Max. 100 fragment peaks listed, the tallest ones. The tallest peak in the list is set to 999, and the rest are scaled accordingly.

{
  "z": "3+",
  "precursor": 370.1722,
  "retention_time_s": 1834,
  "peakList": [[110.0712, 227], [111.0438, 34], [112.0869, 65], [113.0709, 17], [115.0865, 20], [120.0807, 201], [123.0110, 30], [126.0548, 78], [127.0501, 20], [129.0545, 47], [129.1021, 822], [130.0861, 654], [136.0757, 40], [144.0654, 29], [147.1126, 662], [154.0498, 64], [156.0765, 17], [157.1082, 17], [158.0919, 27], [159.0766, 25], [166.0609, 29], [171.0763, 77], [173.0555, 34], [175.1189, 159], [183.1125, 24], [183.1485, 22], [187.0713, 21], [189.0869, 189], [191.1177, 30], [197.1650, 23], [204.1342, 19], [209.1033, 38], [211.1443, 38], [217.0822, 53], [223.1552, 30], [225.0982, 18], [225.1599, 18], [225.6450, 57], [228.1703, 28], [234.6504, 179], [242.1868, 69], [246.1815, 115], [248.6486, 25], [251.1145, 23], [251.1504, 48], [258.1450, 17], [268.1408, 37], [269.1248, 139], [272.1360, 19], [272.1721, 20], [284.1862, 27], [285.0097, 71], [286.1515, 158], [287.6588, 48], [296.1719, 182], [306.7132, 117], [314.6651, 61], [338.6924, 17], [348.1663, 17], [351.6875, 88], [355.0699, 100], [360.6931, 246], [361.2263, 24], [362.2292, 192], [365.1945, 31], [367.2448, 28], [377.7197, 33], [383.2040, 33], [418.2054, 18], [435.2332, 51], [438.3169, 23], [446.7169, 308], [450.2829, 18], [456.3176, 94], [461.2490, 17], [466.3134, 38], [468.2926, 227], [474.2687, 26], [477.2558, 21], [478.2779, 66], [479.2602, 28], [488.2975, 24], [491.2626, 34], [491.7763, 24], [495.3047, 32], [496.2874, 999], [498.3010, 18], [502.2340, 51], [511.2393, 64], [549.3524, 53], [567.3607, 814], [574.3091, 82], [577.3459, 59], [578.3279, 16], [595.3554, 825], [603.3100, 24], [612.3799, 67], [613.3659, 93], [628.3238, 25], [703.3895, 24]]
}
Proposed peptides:
* SEGDEPYRR [confident, 99%]
Mods: none | Elemental formula: C45H69N15O18 | Theoretical neutral mass: 1107.4945 Da | Error: +0.2 ppm | Backbone bonds with an ion: 6 of 8 | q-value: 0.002
Interpreted peaks: 112.0869 is immonium R-NH3, 136.0757 is immonium Y, 157.1082 is y1-H2O, 158.0919 is y1-NH3, 175.1189 is y1, 189.0869 is a2, 217.0822 is b2, 287.6588 is y4-NH3²⁺, 296.1719 is y4²⁺, 351.6875 is y5-H2O²⁺, 360.6931 is y5²⁺, 418.2054 is y6²⁺, 446.7169 is y7²⁺, 477.2558 is y3-NH3, 502.2340 is y8-H2O²⁺, 511.2393 is y8²⁺, 574.3091 is y4-NH3

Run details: Protease: trypsin. Instrument: Orbitrap Exploris 480; fragmentation: HCD.